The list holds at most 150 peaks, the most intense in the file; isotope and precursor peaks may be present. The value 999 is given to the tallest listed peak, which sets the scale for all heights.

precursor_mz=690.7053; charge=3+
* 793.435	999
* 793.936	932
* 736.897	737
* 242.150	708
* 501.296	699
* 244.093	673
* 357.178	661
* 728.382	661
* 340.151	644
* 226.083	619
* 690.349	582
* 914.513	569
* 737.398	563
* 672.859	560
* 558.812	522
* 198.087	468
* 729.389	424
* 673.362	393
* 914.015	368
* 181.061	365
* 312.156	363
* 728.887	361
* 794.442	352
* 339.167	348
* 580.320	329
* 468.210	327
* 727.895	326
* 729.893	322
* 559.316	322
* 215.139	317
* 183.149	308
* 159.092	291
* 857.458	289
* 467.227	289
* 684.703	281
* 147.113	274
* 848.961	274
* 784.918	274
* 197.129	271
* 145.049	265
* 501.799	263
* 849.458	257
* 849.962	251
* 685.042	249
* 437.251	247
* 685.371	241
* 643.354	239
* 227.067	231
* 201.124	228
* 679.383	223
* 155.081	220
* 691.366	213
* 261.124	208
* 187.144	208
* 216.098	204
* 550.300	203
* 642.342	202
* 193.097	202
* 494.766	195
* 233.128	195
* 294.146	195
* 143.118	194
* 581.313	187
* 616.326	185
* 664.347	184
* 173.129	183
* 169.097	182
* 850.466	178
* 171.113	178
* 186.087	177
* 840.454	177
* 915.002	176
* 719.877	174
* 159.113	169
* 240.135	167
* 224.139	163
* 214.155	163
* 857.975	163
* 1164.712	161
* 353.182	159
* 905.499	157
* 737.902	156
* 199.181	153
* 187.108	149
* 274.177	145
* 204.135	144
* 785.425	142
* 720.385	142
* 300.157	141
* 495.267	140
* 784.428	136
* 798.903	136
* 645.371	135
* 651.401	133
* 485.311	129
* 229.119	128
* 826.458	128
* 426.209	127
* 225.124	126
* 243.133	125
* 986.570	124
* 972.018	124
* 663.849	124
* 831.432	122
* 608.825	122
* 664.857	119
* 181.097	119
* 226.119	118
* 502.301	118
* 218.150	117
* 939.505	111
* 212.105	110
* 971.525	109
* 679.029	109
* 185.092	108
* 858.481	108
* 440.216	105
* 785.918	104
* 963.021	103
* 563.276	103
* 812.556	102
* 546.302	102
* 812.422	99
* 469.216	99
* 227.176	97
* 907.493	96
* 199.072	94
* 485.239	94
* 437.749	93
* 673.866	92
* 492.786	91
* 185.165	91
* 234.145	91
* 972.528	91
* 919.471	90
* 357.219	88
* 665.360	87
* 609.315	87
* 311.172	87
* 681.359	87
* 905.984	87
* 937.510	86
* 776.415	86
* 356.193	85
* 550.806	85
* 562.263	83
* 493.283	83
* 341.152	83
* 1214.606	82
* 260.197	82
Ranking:
* QDLQIQLDDLSRVNREK: 0.99
Monoisotopic mass: 2069.0865 Da
Precursor error: +3.6 ppm
Explained intensity: 59%
Bond coverage: 12 of 16
Organism: Nitrospira moscoviensis
Neutral mass: 2069.094 Da
Fragment matches: 793.435 y13++; 793.936 y13++ iso1; 736.897 y12++; 242.150 internal LQ; 501.296 y8++; 244.093 b2; 357.178 b3; 728.382 y12-NH3++; 340.151 b3-NH3; 226.083 b2-H2O; 914.513 y15++ iso1; 737.398 y12++ iso1; 672.859 y11++; 558.812 y9++; 729.389 y12-NH3++ iso2; 673.362 y11++ iso1; 914.015 y15++; 728.887 y12-NH3++ iso1; 794.442 y13++ iso2; 339.167 b3-H2O; 580.320 b5-H2O; 468.210 b4-NH3; 727.895 y12-H2O++; 729.893 y12-NH3++ iso3; 559.316 y9++ iso1; 857.458 y14++; 467.227 b4-H2O; 684.703 prec-H2O+++; 147.113 y1; 848.961 y14-NH3++; 784.918 y13-NH3++; 501.799 y8++ iso1; 849.458 y14-NH3++ iso1; 849.962 y14-NH3++ iso2; 685.042 prec-H2O+++ iso1; 685.371 prec-H2O+++ iso2; 227.067 b2-NH3; 201.124 internal LS; 216.098 a2; 550.300 y9-NH3++; 616.326 y10++; 664.347 y11-NH3++; 173.129 internal LS-CO; 850.466 y14-NH3++ iso3; 214.155 internal LQ-CO; 905.499 y15-NH3++; 737.902 y12++ iso2; 785.425 y13-NH3++ iso1; 784.428 y13-H2O++; 645.371 y5; 229.119 internal DL; 972.018 y16++ iso1; 502.301 y8++ iso2; 971.525 y16++; 963.021 y16-NH3++; 546.302 y4; 469.216 b4-NH3 iso1; 485.239 b4; 673.866 y11++ iso2; 492.786 y8-NH3++; 550.806 y9-NH3++ iso1; 493.283 y8-NH3++ iso1; 341.152 b3-NH3 iso1; 1214.606 y10-NH3

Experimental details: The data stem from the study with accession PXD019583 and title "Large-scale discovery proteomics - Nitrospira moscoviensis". Organism of origin: Nitrospira moscoviensis. Protein digestion was performed with trypsin. Spectra were acquired on Q Exactive.